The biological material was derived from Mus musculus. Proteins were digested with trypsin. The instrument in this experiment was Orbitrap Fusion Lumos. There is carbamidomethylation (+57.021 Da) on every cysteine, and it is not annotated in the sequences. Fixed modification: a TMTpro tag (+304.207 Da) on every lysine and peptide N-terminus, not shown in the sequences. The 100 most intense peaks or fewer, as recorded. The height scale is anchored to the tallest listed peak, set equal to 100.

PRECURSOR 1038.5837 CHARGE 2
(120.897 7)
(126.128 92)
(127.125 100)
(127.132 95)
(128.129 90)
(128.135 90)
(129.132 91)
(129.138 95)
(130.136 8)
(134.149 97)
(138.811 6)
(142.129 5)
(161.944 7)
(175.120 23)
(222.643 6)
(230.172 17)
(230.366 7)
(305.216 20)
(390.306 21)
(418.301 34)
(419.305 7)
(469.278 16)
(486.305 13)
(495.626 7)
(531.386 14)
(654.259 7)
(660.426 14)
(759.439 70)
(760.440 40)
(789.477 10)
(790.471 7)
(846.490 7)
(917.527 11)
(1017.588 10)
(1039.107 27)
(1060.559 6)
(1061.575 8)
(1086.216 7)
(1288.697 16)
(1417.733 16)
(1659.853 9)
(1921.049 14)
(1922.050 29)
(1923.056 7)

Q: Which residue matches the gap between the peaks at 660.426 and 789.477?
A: The gap amounts to 129.051; the matching residue is glutamate (E) at residue mass 129.043.

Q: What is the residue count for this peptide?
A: A total of 17 residues.

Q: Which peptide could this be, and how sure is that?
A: LLEEGAVSVDSVSPTLR
Est. probability: 99%

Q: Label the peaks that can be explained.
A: 126.128 reporter; 127.125 reporter; 127.132 reporter; 128.129 reporter; 128.135 reporter; 129.132 reporter; 129.138 reporter; 130.136 reporter; 134.149 reporter; 175.120 y1; 305.216 intact tag; 390.306 a1; 418.301 b1; 419.305 b1 13C; 469.278 y4-NH3; 486.305 y4; 531.386 b2; 660.426 b3; 759.439 y7; 760.440 y7 13C; 789.477 b4; 846.490 b5; 917.527 b6; 1060.559 y10

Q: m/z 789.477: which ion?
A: It is b4 at m/z 789.477: the first 4 residues (LLEE), charge 1+.

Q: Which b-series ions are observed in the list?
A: b1, b2, b3, b4, b5 and b6.

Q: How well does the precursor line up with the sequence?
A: The theoretical m/z is 1038.5790, which gives an error of +4.5 ppm.

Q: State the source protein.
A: WD repeat and FYVE domain-containing protein 3 (Wdfy3, Q6VNB8), residues 747 to 763.